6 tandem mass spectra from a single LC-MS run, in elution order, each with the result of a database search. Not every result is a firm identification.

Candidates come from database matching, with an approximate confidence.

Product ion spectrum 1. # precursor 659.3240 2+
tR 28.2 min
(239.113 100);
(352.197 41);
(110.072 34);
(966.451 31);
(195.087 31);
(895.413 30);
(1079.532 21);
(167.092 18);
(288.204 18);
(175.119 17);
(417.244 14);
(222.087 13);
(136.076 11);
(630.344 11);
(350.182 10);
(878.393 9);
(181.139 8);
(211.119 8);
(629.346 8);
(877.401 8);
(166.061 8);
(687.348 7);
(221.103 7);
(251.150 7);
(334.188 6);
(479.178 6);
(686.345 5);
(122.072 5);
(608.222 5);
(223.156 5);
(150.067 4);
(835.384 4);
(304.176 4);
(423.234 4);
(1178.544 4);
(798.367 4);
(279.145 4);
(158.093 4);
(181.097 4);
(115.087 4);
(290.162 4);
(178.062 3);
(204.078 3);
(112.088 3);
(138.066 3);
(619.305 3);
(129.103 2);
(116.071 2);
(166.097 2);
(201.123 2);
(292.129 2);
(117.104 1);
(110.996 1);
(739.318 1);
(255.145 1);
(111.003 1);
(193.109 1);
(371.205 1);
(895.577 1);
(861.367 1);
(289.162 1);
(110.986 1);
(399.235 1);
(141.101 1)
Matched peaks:
  175.119 y1
  288.204 y2
  417.244 y3
  619.305 y5
  895.413 y7
  966.451 y8
  1079.532 y9
  239.113 b2
  352.197 b3
  423.234 b4
  158.093 y1-NH3
  399.235 y3-H2O
  877.401 y7-H2O
  878.393 y7-NH3
  221.103 b2-H2O
  334.188 b3-H2O
  211.119 a2
  223.156 int HL-CO
  251.150 int HL
  479.178 int P(ox)YSD
  608.222 int P(ox)YSDE
  110.072 imm H
  112.088 imm R-NH3
  136.076 imm Y
Hits: {"THLAP(ox)YSDELR": "60%"}
Neutral mass: 1316.633 Da

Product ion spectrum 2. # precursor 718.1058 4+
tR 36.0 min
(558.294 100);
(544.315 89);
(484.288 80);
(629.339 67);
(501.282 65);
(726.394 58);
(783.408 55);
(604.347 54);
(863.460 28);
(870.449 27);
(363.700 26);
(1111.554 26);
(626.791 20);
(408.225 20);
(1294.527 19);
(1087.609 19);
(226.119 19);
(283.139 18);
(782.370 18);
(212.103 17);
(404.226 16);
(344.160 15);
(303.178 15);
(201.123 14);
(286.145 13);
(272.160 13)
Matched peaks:
  303.178 y3
  404.226 y4
  501.282 y5
  558.294 y6
  629.339 y7
  726.394 y8
  363.700 y8²⁺
  783.408 y9
  870.449 y10
  1111.554 y13
  272.160 b3
  863.460 b10
  408.225 b5-H2O
  226.119 int GPA
  283.139 int GPAG
Hits: {"GLTGPIGPP(ox)GPAGAP(ox)GDKGESGPSGPAGPTGAR": "30%"}
Neutral mass: 2868.394 Da

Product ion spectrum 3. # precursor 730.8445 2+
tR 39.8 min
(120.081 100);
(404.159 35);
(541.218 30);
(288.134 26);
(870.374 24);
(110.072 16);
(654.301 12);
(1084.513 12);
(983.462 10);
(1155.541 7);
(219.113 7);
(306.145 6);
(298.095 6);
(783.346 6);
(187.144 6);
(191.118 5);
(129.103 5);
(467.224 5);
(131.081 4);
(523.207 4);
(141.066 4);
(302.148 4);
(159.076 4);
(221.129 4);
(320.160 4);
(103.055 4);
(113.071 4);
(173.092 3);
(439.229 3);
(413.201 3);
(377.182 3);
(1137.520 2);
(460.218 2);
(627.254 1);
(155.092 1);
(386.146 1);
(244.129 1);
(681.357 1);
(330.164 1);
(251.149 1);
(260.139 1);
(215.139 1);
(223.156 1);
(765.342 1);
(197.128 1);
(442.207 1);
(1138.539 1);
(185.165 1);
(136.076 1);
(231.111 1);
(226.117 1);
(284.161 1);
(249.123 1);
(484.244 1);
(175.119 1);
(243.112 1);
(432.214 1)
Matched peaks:
  244.129 y2
  404.159 y3
  541.218 y4
  654.301 y5
  783.346 y6
  870.374 y7
  983.462 y8
  1084.513 y9
  1155.541 y10
  159.076 b2
  306.145 b3
  377.182 b4
  129.103 y1-H2O
  226.117 y2-H2O
  386.146 y3-H2O
  523.207 y4-H2O
  765.342 y6-H2O
  141.066 b2-H2O
  288.134 b3-H2O
  460.218 b5-H2O
  131.081 a2
  173.092 int AT
  187.144 int TL-CO
  191.118 int FA-CO
  197.128 int TL-H2O
  215.139 int TL
  219.113 int FA
  221.129 int TF-CO
  223.156 int LH-CO
  231.111 int TF-H2O
  249.123 int TF
  251.149 int LH
  298.095 int HC(cam)
  302.148 int TFA-H2O
  320.160 int TFA
  330.164 int LSE
  467.224 int SELH
  110.072 imm H
  120.081 imm F
Hits: {"GTFATLSELHC(cam)D(-h2o)K": "90%"}
Formula: C63H97N17O21S
Neutral mass: 1459.674 Da

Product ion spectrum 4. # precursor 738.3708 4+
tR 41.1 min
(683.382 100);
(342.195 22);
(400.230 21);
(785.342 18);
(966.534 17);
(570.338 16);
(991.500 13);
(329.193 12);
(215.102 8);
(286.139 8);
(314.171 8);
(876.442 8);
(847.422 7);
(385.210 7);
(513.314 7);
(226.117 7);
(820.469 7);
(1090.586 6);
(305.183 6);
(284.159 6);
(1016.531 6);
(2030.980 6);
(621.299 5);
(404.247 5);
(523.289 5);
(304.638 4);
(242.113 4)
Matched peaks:
  329.193 y3
  400.230 y4
  513.314 y5
  570.338 y6
  683.382 y7
  342.195 y7²⁺
  966.534 y10
  523.289 b6
  847.422 b10
  226.117 int GPA
  242.113 int QP(ox)
  284.159 int P(ox)GL
Hits: {"GPTGPIGPP(ox)GPAGQP(ox)GDKGEGGAP(ox)GLP(ox)GIAGPR": "30%"}
Neutral mass: 2949.454 Da

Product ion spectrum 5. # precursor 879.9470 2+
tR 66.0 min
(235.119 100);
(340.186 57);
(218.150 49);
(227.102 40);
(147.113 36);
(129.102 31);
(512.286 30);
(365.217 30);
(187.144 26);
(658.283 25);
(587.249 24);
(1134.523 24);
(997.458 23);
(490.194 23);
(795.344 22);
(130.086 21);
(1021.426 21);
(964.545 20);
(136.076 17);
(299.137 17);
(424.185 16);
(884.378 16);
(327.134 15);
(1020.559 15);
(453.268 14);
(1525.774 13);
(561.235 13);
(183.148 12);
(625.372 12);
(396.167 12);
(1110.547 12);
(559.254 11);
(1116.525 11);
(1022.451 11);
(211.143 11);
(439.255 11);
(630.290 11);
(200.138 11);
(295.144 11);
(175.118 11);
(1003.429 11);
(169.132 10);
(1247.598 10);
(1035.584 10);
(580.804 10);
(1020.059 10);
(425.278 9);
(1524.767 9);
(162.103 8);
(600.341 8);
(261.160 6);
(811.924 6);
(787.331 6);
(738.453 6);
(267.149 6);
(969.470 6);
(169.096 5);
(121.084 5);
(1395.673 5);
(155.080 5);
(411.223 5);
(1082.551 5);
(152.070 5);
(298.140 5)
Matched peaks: -
Hits: no peptide assigned
Neutral mass: 1757.879 Da

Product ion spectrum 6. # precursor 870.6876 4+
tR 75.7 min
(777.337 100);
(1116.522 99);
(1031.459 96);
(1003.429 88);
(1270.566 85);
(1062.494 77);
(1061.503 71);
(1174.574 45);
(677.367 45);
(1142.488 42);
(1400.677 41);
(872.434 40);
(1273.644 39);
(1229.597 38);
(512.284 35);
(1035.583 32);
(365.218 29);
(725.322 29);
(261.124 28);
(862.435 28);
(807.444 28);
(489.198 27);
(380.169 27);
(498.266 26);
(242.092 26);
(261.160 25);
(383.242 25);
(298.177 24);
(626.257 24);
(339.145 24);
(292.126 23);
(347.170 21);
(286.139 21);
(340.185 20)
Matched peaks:
  383.242 y3
  498.266 y4
  1031.459 y8
  1400.677 y11
  286.139 b3
  1061.503 b9
  1174.574 b10
  1273.644 b11
  1142.488 y9-NH3
  1270.566 y10-NH3
  347.170 int FAQ
  489.198 int PFED
  626.257 int PFEDH
  725.322 int PFEDHV
Hits: {"DLGEENFK(cam)ALVLIAFAQYLQQC(cam)PFEDHVK": "35%"}
Neutral mass: 3478.721 Da

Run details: The sample analysed here came from Homo sapiens. The study examines how intrinsic aging and photoaging change the proteomic composition of the human dermal extracellular matrix. Skin from six donors in two groups (likely young and aged) was sampled at the hip, the inner arm (sun-protected) and the forearm (sun-exposed). Each sample was split into sequential cellular, soluble ECM and insoluble ECM fractions, which were analysed separately. Cryo-milled skin was extracted step-wise into a cellular fraction (NaCl/CHAPS), a soluble ECM fraction (chaotrope) and an insoluble ECM fraction (CNBr digest). Each fraction was digested by FASP with trypsin and analysed by nanoLC C18 120-min gradient on an LTQ Orbitrap Velos with top-20 CID. The sample was digested using trypsin. The instrument was LTQ Orbitrap Velos.